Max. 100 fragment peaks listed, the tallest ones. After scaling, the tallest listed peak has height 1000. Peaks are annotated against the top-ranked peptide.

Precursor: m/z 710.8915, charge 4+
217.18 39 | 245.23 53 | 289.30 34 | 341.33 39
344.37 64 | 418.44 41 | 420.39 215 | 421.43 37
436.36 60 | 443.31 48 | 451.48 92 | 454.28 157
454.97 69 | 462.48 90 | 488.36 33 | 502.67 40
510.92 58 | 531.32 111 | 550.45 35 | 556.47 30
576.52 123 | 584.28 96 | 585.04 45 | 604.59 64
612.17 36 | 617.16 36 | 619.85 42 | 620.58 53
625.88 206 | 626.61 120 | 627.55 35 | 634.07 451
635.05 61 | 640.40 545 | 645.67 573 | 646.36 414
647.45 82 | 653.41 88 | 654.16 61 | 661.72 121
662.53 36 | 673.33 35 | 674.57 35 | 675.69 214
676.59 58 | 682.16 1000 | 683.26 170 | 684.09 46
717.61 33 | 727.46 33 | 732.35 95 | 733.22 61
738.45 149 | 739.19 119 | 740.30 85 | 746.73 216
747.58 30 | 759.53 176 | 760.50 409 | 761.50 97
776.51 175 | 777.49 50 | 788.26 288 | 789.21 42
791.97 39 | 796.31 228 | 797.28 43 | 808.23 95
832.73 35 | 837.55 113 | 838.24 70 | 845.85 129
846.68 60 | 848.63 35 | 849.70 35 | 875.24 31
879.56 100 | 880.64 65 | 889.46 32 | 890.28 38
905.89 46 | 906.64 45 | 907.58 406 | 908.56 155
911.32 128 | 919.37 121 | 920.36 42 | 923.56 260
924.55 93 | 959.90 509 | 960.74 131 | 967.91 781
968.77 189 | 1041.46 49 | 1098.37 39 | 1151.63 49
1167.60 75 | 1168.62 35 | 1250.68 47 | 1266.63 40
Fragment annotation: 289.30 -> y2, 418.44 -> y3, 531.32 -> y4, 759.53 -> y6, 653.41 -> y8^2+, 682.16 -> y9^2+, 738.45 -> y10^2+, 788.26 -> y11^2+, 837.55 -> y12^2+, 911.32 -> y13^2+, 967.91 -> y14^2+, 645.67 -> y14^3+, 808.23 -> y18^3+, 420.39 -> b1, 760.50 -> b4, 907.58 -> b5, 1167.60 -> b7, 634.07 -> b8^2+, 879.56 -> a5, 646.36 -> y5 or b3, 421.43 -> b1 13C, 761.50 -> b4 13C, 908.56 -> b5 13C, 1168.62 -> b7 13C
Suggested sequence: (itraq8)-DPENFP(ox)FVVLGNK(itraq8)IDLENR (confidence 0.40); else (itraq8)-DP(ox)ENFPFVVLGNK(itraq8)IDLENR (confidence 0.30)
The peaks do not settle the modification site.
Precursor neutral mass: 2839.537 Da

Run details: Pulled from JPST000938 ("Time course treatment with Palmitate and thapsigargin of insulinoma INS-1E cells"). Material from Rattus rattus was analysed. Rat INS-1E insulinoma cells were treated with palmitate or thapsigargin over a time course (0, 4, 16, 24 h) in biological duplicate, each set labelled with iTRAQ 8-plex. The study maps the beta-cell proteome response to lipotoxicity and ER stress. Experimental condition: material: INS-1E insulinoma cells; strain: INS-1E. Enzymatic digestion was performed using trypsin. Acquisition: CID on LTQ Orbitrap Velos. The fragment scans are low resolution (about ±0.5 m/z).